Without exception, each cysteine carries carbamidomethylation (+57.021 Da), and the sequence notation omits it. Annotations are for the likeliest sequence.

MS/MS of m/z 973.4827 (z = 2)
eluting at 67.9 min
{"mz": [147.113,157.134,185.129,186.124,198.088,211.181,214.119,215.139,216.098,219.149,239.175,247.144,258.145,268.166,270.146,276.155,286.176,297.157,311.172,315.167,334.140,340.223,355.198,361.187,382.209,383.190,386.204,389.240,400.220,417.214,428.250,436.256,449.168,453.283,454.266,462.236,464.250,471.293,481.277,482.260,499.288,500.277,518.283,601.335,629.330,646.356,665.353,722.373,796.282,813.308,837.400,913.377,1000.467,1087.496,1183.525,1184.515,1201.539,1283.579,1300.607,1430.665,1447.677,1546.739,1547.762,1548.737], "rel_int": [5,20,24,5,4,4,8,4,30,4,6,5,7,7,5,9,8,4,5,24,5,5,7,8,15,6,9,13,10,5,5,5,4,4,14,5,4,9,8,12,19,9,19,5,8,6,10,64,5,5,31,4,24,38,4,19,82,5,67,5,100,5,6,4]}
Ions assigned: 1447.677 is y12 | 1201.539 is y10 | 1300.607 is y11 | 722.373 is y6 | 1087.496 is y9 | 837.400 is y7 | 216.098 is TN internal | 315.167 is TNV internal | 185.129 is b2 | 1000.467 is y8 | 157.134 is a2 | 518.283 is y4 | 1184.515 is y10-NH3 | 499.288 is b5 | 382.209 is b4-H2O | 389.240 is y3 | 482.260 is b5-NH3 | 400.220 is b4 | 665.353 is y5 | 500.277 is y4-H2O | 471.293 is a5 | 276.155 is y2 | 286.176 is b3 | 214.119 is NV internal | 629.330 is b6-NH3 | 481.277 is b5-H2O | 361.187 is NVF internal | 268.166 is b3-H2O | 258.145 is y2-H2O | 383.190 is b4-NH3 | 646.356 is b6 | 1283.579 is y11-NH3 | 462.236 is TNVF internal | 247.144 is VF internal | 186.124 is NV-CO internal | 1546.739 is y13 | 147.113 is y1 | 334.140 is GFE internal | 428.250 is LTNV internal | 215.139 is LT internal | 198.088 is TN-H2O internal | 219.149 is VF-CO internal | 449.168 is DGFE internal | 297.157 is TNV-H2O internal | 1183.525 is y10-H2O
Ranked matches: {"ALTNVFVNSYDGFELEK": 0.99}
Chemical formula: C89H132N20O29
Precursor error: +2.0 ppm
Intensity explained: 88%
Bond coverage: 15 of 16
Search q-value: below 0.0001
Protein: Flagellar filament outer layer protein FlaA (FUT82_03550, A0A0B7GV46)
Order taken from the database: A1-L2

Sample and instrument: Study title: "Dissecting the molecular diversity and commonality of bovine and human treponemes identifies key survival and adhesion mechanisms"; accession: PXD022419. Recorded for this sample: organism: Treponema phagedenis; material: cell pellet. The peptides come from proteins digested with trypsin. Spectra were acquired on Q Exactive.